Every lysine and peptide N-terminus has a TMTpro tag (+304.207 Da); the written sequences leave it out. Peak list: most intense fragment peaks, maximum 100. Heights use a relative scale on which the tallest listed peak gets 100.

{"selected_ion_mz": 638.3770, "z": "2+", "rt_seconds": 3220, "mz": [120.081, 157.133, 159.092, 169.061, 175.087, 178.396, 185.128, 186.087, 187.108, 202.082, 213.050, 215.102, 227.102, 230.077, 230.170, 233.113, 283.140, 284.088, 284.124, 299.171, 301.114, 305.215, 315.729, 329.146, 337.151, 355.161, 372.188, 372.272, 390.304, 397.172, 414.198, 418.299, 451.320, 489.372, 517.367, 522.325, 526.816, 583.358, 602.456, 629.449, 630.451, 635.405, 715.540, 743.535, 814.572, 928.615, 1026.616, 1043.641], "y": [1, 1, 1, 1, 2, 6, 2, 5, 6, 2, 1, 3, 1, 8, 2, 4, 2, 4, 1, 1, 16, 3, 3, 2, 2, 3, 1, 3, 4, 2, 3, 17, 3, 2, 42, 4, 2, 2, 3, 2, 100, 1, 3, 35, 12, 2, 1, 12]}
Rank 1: LVLIANDVD
P(correct): 0.99
Calculated mass: 1274.7407 Da | Precursor mass error: -0.9 ppm
Assignments:
630.451,b3
517.367,b2
743.535,b4
418.299,b1
301.114,internal AND
814.572,b5
1043.641,b7
230.077,internal ND
186.087,internal AN
233.113,y2
390.304,a1
602.456,a3
414.198,internal IAND
715.540,a4
305.215,tag ion
215.102,y2-18
185.128,internal IA
329.146,internal NDV
489.372,a2
202.082,internal ND-28
928.615,b6
1026.616,b7-17
299.171,internal IAN
157.133,internal IA-28

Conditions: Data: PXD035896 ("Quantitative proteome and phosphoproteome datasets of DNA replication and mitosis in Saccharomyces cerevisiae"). Biological source: Saccharomyces cerevisiae. Sample details: strain: W303; material: cells; genotype: wild type; medium: YEPD (yeast extract, peptone, glucose); method: TMT isobaric labelling. For digestion, trypsin was used. Spectra were acquired by HCD fragmentation.